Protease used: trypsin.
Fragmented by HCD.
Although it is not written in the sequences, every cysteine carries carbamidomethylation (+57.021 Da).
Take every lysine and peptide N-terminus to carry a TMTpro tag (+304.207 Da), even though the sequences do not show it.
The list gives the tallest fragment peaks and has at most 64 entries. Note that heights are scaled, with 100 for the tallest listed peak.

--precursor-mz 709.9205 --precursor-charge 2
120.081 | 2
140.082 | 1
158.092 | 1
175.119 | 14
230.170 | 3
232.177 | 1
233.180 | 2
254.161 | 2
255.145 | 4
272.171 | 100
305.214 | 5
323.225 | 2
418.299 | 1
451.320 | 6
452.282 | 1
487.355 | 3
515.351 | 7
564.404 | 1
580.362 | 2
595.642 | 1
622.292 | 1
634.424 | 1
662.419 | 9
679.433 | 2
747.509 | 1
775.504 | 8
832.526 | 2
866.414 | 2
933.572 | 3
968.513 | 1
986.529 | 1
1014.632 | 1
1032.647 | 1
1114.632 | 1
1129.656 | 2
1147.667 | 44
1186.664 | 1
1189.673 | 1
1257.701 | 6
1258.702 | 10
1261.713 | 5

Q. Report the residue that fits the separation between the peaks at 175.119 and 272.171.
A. The spacing comes out at 97.052. That corresponds to proline (P), residue mass 97.053.

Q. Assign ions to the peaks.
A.
y1 +R 175.119
y2 +P 272.171
b2 +PI 515.351
b3 +F 662.419
b4 +L 775.504
b5 +G 832.526
b6 +T 933.572
b7 +V 1032.647
b8 +D 1147.667
y1-NH3 158.092
y2-H2O 254.161
y2-NH3 255.145
b7-H2O 1014.632
b8-H2O 1129.656
a2 487.355
a3 634.424
a4 747.509
imm(F) 120.081
cleaved tag 305.214

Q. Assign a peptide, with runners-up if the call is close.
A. PIFLGTVDPR
Probability correct: 0.99
Also possible: none found

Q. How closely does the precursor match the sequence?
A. The calculated value is m/z 709.9200, and the resulting error is +0.7 ppm.